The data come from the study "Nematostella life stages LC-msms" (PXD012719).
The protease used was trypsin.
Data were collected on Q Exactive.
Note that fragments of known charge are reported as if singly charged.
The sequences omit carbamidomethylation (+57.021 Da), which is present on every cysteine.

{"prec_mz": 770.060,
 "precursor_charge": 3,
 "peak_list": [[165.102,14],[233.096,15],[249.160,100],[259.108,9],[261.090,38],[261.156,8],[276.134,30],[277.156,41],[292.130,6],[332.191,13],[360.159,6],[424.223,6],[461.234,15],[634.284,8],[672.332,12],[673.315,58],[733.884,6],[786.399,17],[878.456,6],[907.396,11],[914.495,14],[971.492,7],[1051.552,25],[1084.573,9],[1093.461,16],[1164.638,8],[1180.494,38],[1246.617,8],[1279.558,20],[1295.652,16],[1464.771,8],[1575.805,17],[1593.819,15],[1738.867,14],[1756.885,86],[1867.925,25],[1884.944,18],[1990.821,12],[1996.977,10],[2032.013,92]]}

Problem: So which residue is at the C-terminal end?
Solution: K, that is, lysine.

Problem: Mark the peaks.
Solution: 261.156 [y2 +NK]; 332.191 [y3 +A]; 461.234 [y4 +E]; 673.315 [y6 +PN(deam)]; 786.399 [y7 +I]; 914.495 [y8 +K]; 1051.552 [y9 +H]; 1164.638 [y10 +I]; 1593.819 [y14]; 1756.885 [y15 +Y]; 1884.944 [y16 +Q]; 2032.013 [y17 +F]; 277.156 [b2 +YI]; 424.223 [b3 +F]; 1575.805 [y14-H2O]; 1738.867 [y15-H2O]; 1867.925 [y16-NH3]; 249.160 [a2]; 276.134 [FQ internal]; 292.130 [QY internal]

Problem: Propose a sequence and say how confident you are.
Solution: YIFQYQSDVIHKIPN(deam)EANK
Chance of being right: 0.98